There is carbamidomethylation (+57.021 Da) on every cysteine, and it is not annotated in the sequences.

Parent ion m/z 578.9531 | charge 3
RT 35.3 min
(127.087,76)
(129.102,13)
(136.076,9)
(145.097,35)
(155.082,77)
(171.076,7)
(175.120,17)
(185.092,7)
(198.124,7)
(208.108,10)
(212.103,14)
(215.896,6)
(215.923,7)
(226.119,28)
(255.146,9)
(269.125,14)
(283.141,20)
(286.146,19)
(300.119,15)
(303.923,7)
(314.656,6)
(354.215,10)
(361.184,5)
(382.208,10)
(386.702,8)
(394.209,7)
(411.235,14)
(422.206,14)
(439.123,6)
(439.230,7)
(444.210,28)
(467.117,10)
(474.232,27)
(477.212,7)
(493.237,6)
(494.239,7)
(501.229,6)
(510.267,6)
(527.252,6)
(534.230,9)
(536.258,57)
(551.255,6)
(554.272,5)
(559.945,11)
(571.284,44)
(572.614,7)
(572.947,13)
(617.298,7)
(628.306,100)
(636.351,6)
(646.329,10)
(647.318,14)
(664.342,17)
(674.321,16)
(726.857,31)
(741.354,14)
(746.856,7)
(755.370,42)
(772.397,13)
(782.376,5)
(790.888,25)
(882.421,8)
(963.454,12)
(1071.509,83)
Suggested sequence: no reliable match

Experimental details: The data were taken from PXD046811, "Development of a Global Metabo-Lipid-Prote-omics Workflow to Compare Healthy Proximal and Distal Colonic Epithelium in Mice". Organism of origin: Mus musculus. Sample details: genotype: wild type; health: healthy. Enzyme: trypsin. Fragmentation by HCD; spectra measured on Q Exactive HF-X.